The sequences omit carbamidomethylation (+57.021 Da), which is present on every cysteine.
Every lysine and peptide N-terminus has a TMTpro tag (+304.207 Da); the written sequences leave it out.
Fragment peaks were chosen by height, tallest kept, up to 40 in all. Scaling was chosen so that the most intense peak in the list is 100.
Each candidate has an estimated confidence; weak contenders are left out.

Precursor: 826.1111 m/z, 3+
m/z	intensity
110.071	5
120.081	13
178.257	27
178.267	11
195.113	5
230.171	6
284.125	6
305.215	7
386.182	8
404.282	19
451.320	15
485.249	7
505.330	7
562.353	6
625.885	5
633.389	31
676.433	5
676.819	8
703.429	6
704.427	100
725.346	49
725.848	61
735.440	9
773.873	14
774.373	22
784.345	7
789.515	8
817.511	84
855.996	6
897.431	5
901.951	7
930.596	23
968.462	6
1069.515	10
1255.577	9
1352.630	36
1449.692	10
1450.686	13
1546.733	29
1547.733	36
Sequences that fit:
  VTGAALIPPPGETALASLGQASE and a sodium ion in place of a proton (+21.982 Da), position not fixed by the fragments - 90%
Source protein: NADH dehydrogenase [ubiquinone] 1 alpha subcomplex assembly factor 3 (Ndufaf3, Q9JKL4) | Residues: 163-185 | Organism: Mus musculus | Measured neutral mass: 2475.311 Da
What each peak is: 195.11 is internal-PP, 284.13 is internal-PGE, 305.22 is intact tag, 404.28 is b1, 505.33 is b2, 562.35 is b3, 633.39 is b4, 676.43 is a5, 704.43 is b5, 784.35 is y8, 789.52 is a6, 817.51 is b6, 897.43 is y9, 930.60 is b7, 968.46 is y10, 1069.52 is y11, 1255.58 is y13, 1352.63 is y14, 1449.69 is y15, 1450.69 is y15 isotope, 1546.73 is y16, 1547.73 is y16 isotope

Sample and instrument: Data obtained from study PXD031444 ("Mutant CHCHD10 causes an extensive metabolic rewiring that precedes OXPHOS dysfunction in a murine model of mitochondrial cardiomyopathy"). Source species: Mus musculus. Proteins were digested with trypsin. Which instrument and fragmentation? Orbitrap Fusion Lumos and HCD.